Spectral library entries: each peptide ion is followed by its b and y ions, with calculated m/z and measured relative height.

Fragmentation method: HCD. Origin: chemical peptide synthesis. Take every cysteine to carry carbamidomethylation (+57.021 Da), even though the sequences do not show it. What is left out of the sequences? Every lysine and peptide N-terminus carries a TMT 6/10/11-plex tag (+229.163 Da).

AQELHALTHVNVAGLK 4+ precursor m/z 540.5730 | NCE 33
<pre>
- 245.184[10] y2++
- 376.276[250] y1+
- 404.729[140] b5++
- 410.898[180] b9+++
- 429.266[20] b2+
- 440.248[110] b6++
- 443.921[90] b10+++
- 481.935[1000] b11+++
- 489.360[100] y2+
- 496.790[80] b7++
- 496.966[10] y12+++
- 514.958[160] b12+++
- 533.832[10] y8++
- 538.637[60] b13+++
- 546.381[570] y3+
- 547.314[100] b8++
- 557.644[20] b14+++
- 558.308[160] b3+
- 615.843[200] b9++
- 617.418[420] y4+
- 665.377[50] b10++
- 671.393[100] b4+
- 676.417[30] y11++
- 716.487[70] y5+
- 722.399[70] b11++
- 744.946[10] y12++
- 771.933[10] b12++
- 830.530[60] y6+
- 835.962[10] b14++
- 992.573[10] b7+
- 1093.620[20] b8+
</pre>

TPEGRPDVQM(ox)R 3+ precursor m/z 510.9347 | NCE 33
<pre>
- 175.119[111] y1+
- 331.218[222] b1+
- 381.184[111] y6++
- 385.722[556] b5++
- 487.745[1000] y8++
- 491.761[889] b7++
- 549.281[222] y4+
- 557.313[778] b3+
- 600.793[111] y10++
- 605.325[222] b9++
- 678.843[111] b10++
- 761.361[222] y6+
</pre>

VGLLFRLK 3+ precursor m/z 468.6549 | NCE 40
<pre>
- 245.184[10] y2++
- 323.234[30] y3++
- 329.239[170] b1+
- 376.276[600] y1+
- 386.260[420] b2+
- 396.768[30] y4++
- 453.310[40] y5++
- 458.303[220] b6++
- 489.360[630] y2+
- 499.344[1000] b3+
- 509.852[20] y6++
- 538.363[260] y7++
- 612.428[600] b4+
- 645.461[10] y3+
- 759.497[130] b5+
- 792.529[30] y4+
- 905.613[30] y5+
- 1075.719[130] y7+
</pre>

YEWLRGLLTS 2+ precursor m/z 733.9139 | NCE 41
<pre>
- 106.050[21] y1+
- 207.098[177] y2+
- 393.234[302] b1+
- 489.274[208] b5++
- 517.785[156] b6++
- 522.276[854] b2+
- 574.327[135] b7++
- 630.869[104] b8++
- 646.388[125] y6+
- 681.393[104] b9++
- 708.355[1000] b3+
- 759.472[94] y7+
- 821.440[490] b4+
- 945.552[438] y8+
- 977.541[42] b5+
- 1034.562[31] b6+
- 1074.594[260] y9+
- 1147.646[31] b7+
</pre>

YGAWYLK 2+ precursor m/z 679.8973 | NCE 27
<pre>
- 376.276[1000] y1+
- 393.234[730] b1+
- 450.255[360] b2+
- 489.360[590] y2+
- 521.292[720] b3+
- 652.423[610] y3+
- 707.371[490] b4+
- 838.502[430] y4+
- 870.435[310] b5+
- 909.540[120] y5+
- 966.561[450] y6+
- 983.519[220] b6+
</pre>

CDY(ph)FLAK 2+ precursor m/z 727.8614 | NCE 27
<pre>
- 376.276[970] y1+
- 390.201[400] b1+
- 447.313[560] y2+
- 505.228[1000] b2+
- 560.397[200] y3+
- 707.465[170] y4+
- 748.257[190] b3+
- 895.326[120] b4+
- 950.495[540] y5+
- 1008.410[260] b5+
- 1065.522[220] y6+
- 1079.447[240] b6+
</pre>

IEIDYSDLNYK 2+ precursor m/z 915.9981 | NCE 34
<pre>
- 343.254[740] b1+
- 376.276[640] y1+
- 472.297[1000] b2+
- 539.339[680] y2+
- 585.381[340] b3+
- 653.382[280] y3+
- 700.408[930] b4+
- 766.466[580] y4+
- 863.471[190] b5+
- 881.493[120] y5+
- 950.503[90] b6+
- 968.525[190] y6+
- 1065.530[480] b7+
- 1131.588[420] y7+
- 1178.614[110] b8+
- 1246.615[260] y8+
- 1292.657[250] b9+
- 1359.699[190] y9+
- 1455.720[70] b10+
- 1488.742[190] y10+
</pre>

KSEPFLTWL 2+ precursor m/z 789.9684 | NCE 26
<pre>
- 318.181[140] y2+
- 419.229[50] y3+
- 450.781[10] b4++
- 524.316[110] b5++
- 580.858[390] b6++
- 587.428[20] b1+
- 631.381[1000] b7++
- 724.421[390] b8++
- 776.434[50] y6+
- 803.503[90] b3+
- 1047.624[30] b5+
- 1160.708[70] b6+
- 1261.756[70] b7+
</pre>

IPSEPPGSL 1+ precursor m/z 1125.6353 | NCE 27
<pre>
- 343.254[410] b1+
- 373.208[50] y4+
- 440.307[20] b2+
- 470.261[910] y5+
- 527.339[70] b3+
- 599.304[30] y6+
- 656.382[1000] b4+
- 753.434[100] b5+
- 783.388[780] y8+
- 907.509[20] b7+
- 994.541[70] b8+
</pre>